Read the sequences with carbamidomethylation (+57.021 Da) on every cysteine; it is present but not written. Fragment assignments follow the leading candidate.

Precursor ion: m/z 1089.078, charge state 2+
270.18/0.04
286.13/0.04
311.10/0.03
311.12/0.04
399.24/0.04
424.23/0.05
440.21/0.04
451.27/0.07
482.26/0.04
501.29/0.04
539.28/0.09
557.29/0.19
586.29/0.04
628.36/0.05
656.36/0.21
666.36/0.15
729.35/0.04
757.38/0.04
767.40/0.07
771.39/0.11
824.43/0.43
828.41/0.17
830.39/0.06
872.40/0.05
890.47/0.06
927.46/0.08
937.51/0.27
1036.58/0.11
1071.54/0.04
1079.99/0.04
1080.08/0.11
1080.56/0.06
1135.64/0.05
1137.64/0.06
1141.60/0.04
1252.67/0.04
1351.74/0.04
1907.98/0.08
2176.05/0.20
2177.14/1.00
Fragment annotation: 451.27: y3, 666.36: y5, 767.40: y6, 824.43: y7, 937.51: y8, 1036.58: y9, 1135.64: y10, 1907.98: y18, 270.18: b3, 557.29: b6, 656.36: b7, 771.39: b8, 828.41: b9, 927.46: b10, 482.26: b5-H2O, 539.28: b6-H2O, 1080.08: precursor-H2O^2+, 1080.56: precursor-NH3^2+, 2177.14: precursor
Candidates, best first:
- VAVETGVDGVDVVIGTSQYLR (0.99)
PTMs: none; Formula: C95H157N25O33; Theoretical neutral mass: 2176.1376 Da; Share of listed intensity explained: 76%; Cleavages seen: 13 of 20; Source protein: Homocitrate synthase, mitochondrial (lys4, Q9Y823); Position in protein: 113-133; Residues whose order the peaks leave open: V1-V3, E4-G6, S17-Q18, Y19-R21

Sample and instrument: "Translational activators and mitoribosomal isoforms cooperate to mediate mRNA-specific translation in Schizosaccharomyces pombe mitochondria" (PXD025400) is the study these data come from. The sample is from Schizosaccharomyces pombe 927. Recorded for this sample: material: mitochondria; extract: anti-cMyc immunoprecipitate. Enzyme: trypsin. Instrument = timsTOF Pro.